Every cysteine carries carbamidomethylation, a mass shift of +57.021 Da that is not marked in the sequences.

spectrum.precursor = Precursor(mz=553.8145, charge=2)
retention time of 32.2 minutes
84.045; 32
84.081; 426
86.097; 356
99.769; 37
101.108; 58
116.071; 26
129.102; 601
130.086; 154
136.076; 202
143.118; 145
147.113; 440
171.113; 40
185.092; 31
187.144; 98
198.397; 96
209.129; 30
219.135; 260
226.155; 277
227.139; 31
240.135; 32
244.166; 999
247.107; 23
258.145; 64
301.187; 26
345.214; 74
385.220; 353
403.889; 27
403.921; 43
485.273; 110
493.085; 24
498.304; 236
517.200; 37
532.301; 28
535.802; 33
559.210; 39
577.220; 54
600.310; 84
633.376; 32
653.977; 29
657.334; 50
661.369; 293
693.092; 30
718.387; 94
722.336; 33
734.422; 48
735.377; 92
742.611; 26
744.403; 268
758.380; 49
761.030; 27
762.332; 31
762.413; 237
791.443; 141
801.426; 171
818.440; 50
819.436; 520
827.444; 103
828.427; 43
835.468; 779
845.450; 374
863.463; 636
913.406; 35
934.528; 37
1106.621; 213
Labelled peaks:
y1+	147.113
y2+	244.166
y3+	345.214
b3+	385.220
b4+	498.304
b5+	661.369
b6+	762.413
b7+	863.463
y1-H2O+	129.102
y1-NH3+	130.086
y2-H2O+	226.155
y2-NH3+	227.139
b6-H2O+	744.403
b7-H2O+	845.450
a5+	633.376
a6+	734.422
a7+	835.468
parent+	1106.621
immonium K-NH3	84.081
immonium L/I	86.097
immonium K	101.108
immonium Y	136.076
Best hit: RLDIYTTPK (prob. 0.99)
Modifications: none
Error: +1.2 ppm
Matched intensity: 70%
Species: Schistosoma mansoni
Neutral mass: 1105.614 Da

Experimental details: Sample from Schistosoma mansoni. The sample: material: esophageal fragment; time: adult, 45 days after mouse infection. The digest was prepared with trypsin.